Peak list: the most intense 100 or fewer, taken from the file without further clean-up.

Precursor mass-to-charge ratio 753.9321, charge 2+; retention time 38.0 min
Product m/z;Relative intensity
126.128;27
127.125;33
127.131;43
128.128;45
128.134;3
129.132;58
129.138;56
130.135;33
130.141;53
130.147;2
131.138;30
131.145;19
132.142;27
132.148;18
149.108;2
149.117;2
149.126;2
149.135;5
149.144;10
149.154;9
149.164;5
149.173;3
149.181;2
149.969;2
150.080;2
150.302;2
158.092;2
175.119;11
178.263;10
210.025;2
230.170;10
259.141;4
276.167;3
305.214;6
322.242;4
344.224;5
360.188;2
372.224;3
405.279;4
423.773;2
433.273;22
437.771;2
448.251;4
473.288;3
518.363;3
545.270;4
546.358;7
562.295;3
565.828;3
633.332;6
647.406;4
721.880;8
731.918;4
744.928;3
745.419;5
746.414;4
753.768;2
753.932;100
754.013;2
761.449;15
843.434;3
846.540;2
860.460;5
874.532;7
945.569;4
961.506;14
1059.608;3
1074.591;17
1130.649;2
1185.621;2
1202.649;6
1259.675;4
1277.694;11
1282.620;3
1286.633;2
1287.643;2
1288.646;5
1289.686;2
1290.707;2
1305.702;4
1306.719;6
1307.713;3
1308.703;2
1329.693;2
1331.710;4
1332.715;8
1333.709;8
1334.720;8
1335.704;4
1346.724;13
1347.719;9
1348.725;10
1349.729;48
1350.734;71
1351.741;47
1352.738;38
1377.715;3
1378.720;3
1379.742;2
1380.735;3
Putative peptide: (tmtpro)-QITNIANATTR
P(correct): 0.99
PTMs: a TMTpro tag on the N-terminus
Theoretical neutral mass: 1505.8486 Da
Precursor mass error: +0.7 ppm
Protein's organism: Mus musculus
Precursor neutral mass: 1505.850 Da
Peptide ends: one end was not made by the enzyme
Ion assignments:
reporter	126.128
reporter	127.125
reporter	127.131
reporter	128.128
reporter	128.134
reporter	129.132
reporter	129.138
reporter	130.135
reporter	130.141
reporter	130.147
reporter	131.138
reporter	131.145
reporter	132.142
reporter	132.148
y1-NH3	158.092
y1	175.119
y2-NH3	259.141
y2	276.167
tag ion	305.214
y3-NH3	360.188
a1	405.279
b1	433.273
y4	448.251
a2	518.363
y5-NH3	545.270
b2	546.358
y5	562.295
y6	633.332
b3	647.406
precursor-H2O++	744.928
precursor-NH3++	745.419
precursor++	753.932
b4	761.449
y8-NH3	843.434
a5	846.540
y8	860.460
b5	874.532
b6	945.569
y9	961.506
b7	1059.608
y10	1074.591
b8	1130.649

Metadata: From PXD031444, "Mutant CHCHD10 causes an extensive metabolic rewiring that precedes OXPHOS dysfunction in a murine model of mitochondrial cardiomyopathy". Sampled organism(s): Mus musculus. Heart tissue was minced, homogenized and lysed in 9 M urea, 50 mM Tris pH 8 with phosphatase and protease inhibitors. LC-MS/MS was run on an Orbitrap Fusion Lumos. The sample: material: heart. The sample was digested using trypsin. For these measurements the instrument was Orbitrap Fusion Lumos and fragmentation was done by HCD.